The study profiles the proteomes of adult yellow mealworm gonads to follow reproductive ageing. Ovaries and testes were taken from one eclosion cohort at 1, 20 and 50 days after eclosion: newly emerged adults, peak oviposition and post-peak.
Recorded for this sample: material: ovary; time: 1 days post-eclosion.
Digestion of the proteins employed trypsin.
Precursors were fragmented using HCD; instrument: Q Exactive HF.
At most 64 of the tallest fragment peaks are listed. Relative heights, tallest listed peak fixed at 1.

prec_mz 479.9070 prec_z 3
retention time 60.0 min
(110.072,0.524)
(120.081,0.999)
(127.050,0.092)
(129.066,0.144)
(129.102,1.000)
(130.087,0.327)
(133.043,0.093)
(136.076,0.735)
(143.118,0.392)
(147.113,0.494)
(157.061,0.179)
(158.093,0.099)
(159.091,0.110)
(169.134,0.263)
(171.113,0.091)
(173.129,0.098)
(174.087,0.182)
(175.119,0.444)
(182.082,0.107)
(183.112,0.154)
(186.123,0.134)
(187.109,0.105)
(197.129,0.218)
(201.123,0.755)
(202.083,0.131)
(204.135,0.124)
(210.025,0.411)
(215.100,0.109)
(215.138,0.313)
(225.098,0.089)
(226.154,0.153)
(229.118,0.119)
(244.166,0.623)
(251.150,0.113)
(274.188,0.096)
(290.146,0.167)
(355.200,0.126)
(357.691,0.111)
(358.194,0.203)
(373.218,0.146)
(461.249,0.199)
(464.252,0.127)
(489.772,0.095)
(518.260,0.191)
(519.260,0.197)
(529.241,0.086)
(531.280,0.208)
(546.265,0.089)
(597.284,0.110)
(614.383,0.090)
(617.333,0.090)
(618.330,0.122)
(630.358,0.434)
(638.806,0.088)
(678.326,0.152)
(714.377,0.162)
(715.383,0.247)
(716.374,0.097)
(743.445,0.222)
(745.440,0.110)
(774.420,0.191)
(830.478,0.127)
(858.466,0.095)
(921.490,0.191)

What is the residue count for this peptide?
The peptide has 12 residues.

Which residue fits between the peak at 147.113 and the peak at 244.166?
Subtraction gives 97.053, which matches the residue mass of proline (P) (97.053).

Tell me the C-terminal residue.
Lysine, symbol K.

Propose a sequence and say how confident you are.
1. NSSDIFC(cam)LKEPK [99%]

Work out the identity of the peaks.
120.081 = immonium F; 129.102 = y1-18; 130.087 = y1-17; 133.043 = immonium C(cam); 147.113 = y1; 174.087 = a2; 187.109 = y3(2+); 202.083 = b2; 226.154 = y2-18; 244.166 = y2; 355.200 = y3-18; 461.249 = y7(2+); 614.383 = y5; 774.420 = y6; 921.490 = y7

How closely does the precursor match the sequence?
The m/z should be 479.9063 in theory, so the error is +1.5 ppm.

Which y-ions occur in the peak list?
y1, y2, y3, y5, y6 and y7.

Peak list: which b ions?
b2.

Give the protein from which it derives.
Uncharacterized protein (GEV33_011510, A0A8J6L9S0), residues 3 to 14.